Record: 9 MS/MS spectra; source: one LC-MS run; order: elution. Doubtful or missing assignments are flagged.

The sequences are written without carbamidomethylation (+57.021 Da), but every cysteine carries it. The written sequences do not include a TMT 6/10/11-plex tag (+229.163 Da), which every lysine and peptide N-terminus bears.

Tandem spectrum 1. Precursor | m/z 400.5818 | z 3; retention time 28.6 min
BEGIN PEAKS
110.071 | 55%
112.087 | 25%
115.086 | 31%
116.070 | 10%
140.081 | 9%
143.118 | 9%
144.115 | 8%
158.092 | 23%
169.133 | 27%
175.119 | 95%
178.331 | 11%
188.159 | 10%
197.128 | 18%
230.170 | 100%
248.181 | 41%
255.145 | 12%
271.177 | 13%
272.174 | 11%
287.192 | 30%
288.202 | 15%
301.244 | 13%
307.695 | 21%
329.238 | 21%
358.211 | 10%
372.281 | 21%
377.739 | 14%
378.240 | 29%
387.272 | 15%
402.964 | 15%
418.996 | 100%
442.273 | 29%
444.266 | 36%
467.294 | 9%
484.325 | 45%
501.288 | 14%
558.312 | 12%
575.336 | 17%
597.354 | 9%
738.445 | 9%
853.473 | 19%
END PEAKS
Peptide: VVGTPEVLR as its M+1 isotope, more likely than not, 75% / VVGTEPVLR as its M+1 isotope, less likely, 15%
The order of two neighbouring residues is in doubt.
What each peak is, taking the likeliest candidate: 175.12 -> y1 | 288.20 -> y2 | 387.27 -> y3 | 329.24 -> b1 | 158.09 -> y1-NH3 | 271.18 -> y2-NH3 | 853.47 -> y8-NH3 | 301.24 -> a1 | 112.09 -> imm(R-NH3) | 230.17 -> whole tag

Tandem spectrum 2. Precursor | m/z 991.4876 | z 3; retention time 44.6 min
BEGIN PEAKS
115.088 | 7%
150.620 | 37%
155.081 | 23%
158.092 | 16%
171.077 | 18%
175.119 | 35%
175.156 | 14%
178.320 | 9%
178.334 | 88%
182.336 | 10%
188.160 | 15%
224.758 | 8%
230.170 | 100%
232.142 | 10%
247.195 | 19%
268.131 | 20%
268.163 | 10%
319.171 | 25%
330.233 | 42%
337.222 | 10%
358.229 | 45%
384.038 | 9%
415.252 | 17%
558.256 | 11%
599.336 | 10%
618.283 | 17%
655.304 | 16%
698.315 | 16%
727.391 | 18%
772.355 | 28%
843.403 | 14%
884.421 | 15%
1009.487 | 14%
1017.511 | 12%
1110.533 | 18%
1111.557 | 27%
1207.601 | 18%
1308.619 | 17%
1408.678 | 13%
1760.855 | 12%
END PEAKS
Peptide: QGPSGASGERGPP(+15.99)GPMGPPGLAGPP(+15.99)GESGR, less likely, 30%
What each peak is: 175.12 -> y1 | 232.14 -> y2 | 319.17 -> y3 | 618.28 -> y6 | 772.36 -> y8 | 843.40 -> y9 | 1207.60 -> y13 | 358.23 -> b1 | 415.25 -> b2 | 599.34 -> b4 | 727.39 -> b6 | 158.09 -> y1-NH3 | 698.32 -> y7-NH3 | 330.23 -> a1 | 268.13 -> internal GPP(+15.99) | 268.16 -> internal PGL | 230.17 -> whole tag

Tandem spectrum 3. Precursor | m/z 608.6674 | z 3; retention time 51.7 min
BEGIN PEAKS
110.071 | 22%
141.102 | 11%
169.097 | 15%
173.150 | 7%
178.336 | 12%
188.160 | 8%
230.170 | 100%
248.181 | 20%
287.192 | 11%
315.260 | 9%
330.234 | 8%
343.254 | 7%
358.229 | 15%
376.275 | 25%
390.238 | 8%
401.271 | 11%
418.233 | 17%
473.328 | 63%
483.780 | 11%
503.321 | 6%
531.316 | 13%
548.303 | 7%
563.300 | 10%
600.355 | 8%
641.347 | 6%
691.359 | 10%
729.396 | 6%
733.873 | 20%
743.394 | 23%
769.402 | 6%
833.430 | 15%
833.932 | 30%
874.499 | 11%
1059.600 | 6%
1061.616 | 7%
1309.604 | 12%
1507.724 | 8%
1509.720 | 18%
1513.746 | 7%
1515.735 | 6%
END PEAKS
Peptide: QLEEEQQALQK and a sodium ion in place of a proton (+21.982 Da), position not fixed by the fragments, about even, 40%
What each peak is: 376.28 -> y1 | 548.30 -> y7++ | 358.23 -> b1 | 600.36 -> b3 | 729.40 -> b4 | 330.23 -> a1 | 230.17 -> whole tag

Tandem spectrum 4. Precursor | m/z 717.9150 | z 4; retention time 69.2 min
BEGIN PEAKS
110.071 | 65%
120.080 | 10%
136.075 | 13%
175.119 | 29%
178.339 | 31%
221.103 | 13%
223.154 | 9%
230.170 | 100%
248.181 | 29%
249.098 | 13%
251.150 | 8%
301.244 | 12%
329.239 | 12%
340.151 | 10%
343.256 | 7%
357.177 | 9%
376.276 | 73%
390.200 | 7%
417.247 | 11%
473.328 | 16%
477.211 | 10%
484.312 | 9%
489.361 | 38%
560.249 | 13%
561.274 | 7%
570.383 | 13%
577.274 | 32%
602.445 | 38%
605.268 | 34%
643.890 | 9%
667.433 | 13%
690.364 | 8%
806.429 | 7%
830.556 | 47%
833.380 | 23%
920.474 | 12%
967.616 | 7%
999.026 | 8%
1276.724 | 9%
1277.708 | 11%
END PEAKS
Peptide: VLEGDSVKLECQ(+0.98)ISAIPPPK, more likely than not, 70% / VLEGDSVKLECQISAIPPPK as its M+1 isotope, less likely, 15%
The extra dalton could be deamidation or an isotope peak.
What each peak is, taking the likeliest candidate: 376.28 -> y1 | 473.33 -> y2 | 570.38 -> y3 | 667.43 -> y4 | 329.24 -> b1 | 643.89 -> b8++ | 301.24 -> a1 | 230.17 -> whole tag

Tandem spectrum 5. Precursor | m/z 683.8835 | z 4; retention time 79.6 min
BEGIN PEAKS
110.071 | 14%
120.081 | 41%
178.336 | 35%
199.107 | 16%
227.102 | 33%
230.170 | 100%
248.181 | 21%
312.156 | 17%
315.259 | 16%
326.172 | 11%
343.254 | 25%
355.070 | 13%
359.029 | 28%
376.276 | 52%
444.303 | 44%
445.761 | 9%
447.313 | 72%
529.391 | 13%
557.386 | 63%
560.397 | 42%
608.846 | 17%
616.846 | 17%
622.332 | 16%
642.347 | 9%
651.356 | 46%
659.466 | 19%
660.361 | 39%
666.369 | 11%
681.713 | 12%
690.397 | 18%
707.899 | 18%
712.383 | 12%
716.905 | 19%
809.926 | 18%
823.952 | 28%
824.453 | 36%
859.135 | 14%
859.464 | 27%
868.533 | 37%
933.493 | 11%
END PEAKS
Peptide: ITLPVDFVTADKFDENAK plus a sodium ion in place of a proton (+21.982 Da), site not determined, highly likely, 90%
What each peak is: 376.28 -> y1 | 447.31 -> y2 | 712.38 -> y4 | 666.37 -> y7++ | 809.93 -> y10++ | 859.46 -> y11++ | 622.33 -> y12+++ | 343.25 -> b1 | 444.30 -> b2 | 557.39 -> b3 | 868.53 -> b6 | 315.26 -> a1 | 529.39 -> a3 | 312.16 -> internal PVD | 120.08 -> imm(F) | 230.17 -> whole tag

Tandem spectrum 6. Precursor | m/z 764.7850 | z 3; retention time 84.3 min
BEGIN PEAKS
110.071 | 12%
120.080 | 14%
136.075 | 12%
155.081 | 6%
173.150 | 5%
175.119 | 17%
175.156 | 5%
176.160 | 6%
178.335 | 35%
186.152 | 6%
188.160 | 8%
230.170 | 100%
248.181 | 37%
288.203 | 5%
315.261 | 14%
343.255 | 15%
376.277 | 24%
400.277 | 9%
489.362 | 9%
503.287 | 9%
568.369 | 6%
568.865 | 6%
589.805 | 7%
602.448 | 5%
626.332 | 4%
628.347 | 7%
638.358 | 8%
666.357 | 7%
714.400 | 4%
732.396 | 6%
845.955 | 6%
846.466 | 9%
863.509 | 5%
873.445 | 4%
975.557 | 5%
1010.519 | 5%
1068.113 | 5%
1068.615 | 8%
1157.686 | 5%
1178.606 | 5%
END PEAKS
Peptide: IGPAPAFTGDTIALNIIK with a sodium ion in place of a proton (+21.982 Da) (unlocalised), about even, 40%
What each peak is: 376.28 -> y1 | 489.36 -> y2 | 602.45 -> y3 | 975.56 -> y17++ | 343.26 -> b1 | 400.28 -> b2 | 568.37 -> b4 | 1178.61 -> b10 | 315.26 -> a1 | 120.08 -> imm(F) | 230.17 -> whole tag

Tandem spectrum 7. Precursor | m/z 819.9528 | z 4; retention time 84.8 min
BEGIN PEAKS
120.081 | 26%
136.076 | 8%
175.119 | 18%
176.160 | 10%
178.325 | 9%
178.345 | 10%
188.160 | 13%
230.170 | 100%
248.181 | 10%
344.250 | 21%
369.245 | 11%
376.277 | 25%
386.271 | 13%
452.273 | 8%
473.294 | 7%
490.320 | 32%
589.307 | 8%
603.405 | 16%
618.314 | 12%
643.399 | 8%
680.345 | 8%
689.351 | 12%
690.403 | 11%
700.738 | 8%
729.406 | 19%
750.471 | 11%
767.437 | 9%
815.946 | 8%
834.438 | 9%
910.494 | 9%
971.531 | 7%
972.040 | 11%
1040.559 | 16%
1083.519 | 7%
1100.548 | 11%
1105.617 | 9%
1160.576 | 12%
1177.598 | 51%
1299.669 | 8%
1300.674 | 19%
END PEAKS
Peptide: RIGNNFMDGLKDGIILCEFINK, carrying a sodium ion in place of a proton (+21.982 Da) at an undetermined site, about even, 40%
What each peak is: 376.28 -> y1 | 490.32 -> y2 | 603.41 -> y3 | 750.47 -> y4 | 729.41 -> y10++ | 700.74 -> y14+++ | 386.27 -> b1 | 1177.60 -> b8 | 589.31 -> b8++ | 910.49 -> b12++ | 473.29 -> y2-NH3 | 767.44 -> b5-NH3 | 1160.58 -> b8-NH3 | 643.40 -> internal DGLK | 120.08 -> imm(F) | 230.17 -> whole tag

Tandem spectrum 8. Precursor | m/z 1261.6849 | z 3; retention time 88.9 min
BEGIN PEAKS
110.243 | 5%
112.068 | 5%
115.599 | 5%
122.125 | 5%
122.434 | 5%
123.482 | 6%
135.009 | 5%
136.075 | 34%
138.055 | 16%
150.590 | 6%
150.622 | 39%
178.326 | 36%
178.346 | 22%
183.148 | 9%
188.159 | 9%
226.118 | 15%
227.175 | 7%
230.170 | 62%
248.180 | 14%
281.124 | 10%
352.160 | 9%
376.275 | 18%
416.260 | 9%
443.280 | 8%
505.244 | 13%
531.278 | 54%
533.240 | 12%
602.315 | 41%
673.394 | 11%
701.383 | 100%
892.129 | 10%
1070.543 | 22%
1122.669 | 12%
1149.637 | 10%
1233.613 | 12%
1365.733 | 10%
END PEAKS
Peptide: WDAVPGASGYLILYAPLTEGLAGDEKEMK as its M+1 isotope, highly likely, 90%
What each peak is: 376.28 -> y1 | 1122.67 -> y5 | 1365.73 -> y8 | 531.28 -> b2 | 602.32 -> b3 | 701.38 -> b4 | 1070.54 -> b9 | 1233.61 -> b10 | 226.12 -> internal PGA | 227.18 -> internal LI | 533.24 -> internal PGASGY | 136.08 -> imm(Y) | 230.17 -> whole tag

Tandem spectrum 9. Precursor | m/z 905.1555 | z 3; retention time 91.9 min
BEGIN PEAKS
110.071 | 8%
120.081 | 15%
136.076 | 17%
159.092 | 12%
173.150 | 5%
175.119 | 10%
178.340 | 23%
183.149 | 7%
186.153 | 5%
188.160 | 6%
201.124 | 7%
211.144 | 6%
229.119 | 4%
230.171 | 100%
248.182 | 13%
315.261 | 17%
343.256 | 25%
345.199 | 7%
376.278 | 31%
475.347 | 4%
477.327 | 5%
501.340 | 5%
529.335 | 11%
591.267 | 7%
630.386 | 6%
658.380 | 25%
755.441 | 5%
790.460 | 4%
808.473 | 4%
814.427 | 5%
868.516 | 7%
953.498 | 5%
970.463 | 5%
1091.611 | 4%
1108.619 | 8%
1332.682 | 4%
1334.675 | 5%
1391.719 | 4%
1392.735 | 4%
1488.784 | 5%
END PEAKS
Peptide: LWEPLVEEPPADQWKWPI + a sodium ion in place of a proton (+21.982 Da) (site open), about even, 40%
What each peak is: 1391.72 -> y9 | 1488.78 -> y10 | 343.26 -> b1 | 529.34 -> b2 | 658.38 -> b3 | 755.44 -> b4 | 868.52 -> b5 | 211.14 -> y2-H2O | 315.26 -> a1 | 501.34 -> a2 | 630.39 -> a3 | 159.09 -> imm(W) | 230.17 -> whole tag

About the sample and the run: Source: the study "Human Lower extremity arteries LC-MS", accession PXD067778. Species of origin: Homo sapiens. Experimental condition: material: lower extremity artery. The peptides come from proteins digested with trypsin. Fragmentation: HCD; instrument: TripleTOF 5600.